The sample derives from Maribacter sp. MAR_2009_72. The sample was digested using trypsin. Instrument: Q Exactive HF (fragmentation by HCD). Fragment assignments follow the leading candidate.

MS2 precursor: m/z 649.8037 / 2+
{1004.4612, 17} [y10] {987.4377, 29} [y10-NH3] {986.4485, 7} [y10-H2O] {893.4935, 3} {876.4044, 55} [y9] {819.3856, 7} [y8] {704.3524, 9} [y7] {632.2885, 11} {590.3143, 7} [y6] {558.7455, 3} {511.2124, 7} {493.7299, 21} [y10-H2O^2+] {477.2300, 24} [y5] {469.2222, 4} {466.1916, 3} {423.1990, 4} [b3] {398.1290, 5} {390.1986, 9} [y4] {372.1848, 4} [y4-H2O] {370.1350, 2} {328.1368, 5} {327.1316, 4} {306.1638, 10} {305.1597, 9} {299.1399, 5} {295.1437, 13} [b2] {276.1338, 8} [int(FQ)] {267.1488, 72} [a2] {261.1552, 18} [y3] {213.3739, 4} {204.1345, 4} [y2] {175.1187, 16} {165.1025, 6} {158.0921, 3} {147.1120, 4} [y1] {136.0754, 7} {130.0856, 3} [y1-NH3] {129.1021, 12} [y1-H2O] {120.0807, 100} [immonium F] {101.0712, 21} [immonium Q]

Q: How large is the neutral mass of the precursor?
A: A neutral mass of 1297.593 Da follows from (m/z − 1.00728) × 2.

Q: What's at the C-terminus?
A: K, lysine.

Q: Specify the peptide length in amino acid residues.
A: Peptide length = 12 residues.

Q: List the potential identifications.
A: FFQGDNLSEGGK, secure

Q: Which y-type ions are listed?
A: y1, y2, y3, y4, y5, y6, y7, y8, y9 and y10.